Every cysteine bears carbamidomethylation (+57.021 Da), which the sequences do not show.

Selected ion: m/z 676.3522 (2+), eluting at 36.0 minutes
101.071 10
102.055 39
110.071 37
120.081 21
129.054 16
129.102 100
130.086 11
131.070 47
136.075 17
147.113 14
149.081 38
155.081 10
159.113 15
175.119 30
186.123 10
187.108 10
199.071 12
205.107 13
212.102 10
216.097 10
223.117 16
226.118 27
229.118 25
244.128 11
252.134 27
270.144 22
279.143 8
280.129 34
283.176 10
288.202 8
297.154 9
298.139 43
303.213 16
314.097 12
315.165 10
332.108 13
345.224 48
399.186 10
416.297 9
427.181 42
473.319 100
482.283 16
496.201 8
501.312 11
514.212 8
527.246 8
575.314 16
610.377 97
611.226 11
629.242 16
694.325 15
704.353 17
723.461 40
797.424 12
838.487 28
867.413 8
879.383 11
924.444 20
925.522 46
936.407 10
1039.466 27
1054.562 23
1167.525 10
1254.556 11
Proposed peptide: [Gln->pyro-Glu]-QSVESDIHGLRK (0.99)
Modifications: cyclisation to pyroglutamate on the N-terminus
Elemental formula: C57H94N18O20
Calculated monoisotopic mass: 1350.6892 Da
Share of listed intensity explained: 59%
Cleavages seen: 10 of 11
From protein: Keratin, type I cytoskeletal 18 (Krt18, P05784)
Position in protein: 169-180
Protein's organism: Mus musculus
Order taken from the database: Q1-S2
Identified fragments:
immonium Q: 101.071
immonium E: 102.055
immonium H: 110.071
y(1)-H2O: 129.102
y(1)-NH3: 130.086
y(1): 147.113
b(2): 199.071
internal VE: 229.118
a(3): 270.144
b(3)-H2O: 280.129
b(3): 298.139
y(2): 303.213
internal ESD-H2O: 314.097
internal ESD: 332.108
a(4): 399.186
y(3): 416.297
b(4): 427.181
y(4): 473.319
b(5)-H2O: 496.201
b(5): 514.212
y(5): 610.377
b(6)-H2O: 611.226
b(6): 629.242
y(6): 723.461
y(7): 838.487
b(8): 879.383
y(8): 925.522
b(9): 936.407
y(9): 1054.562
Looks chimeric with: VSGADGYETEGIR (2+, m/z 677.31): y(1) 175.119, b(2) 187.108, b(3) 244.128, y(2) 288.202, b(4) 315.165, y(3) 345.224, y(5) 575.314, y(6) 704.353, y(7) 867.413, y(8) 924.444, y(9) 1039.466, y(11) 1167.525, y(12) 1254.556

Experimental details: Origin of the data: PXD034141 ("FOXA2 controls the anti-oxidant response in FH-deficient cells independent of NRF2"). The sample is from Mus musculus. Experimental condition: strain: Fh1-/- clone 1 cell line; material: cells; genotype: Fh1 knockout; time: 48 hours culture; extract: RIME immunoprecipitation, on-bead tryptic digest. Digest: trypsin. Instrument and fragmentation method: Q Exactive HF, HCD.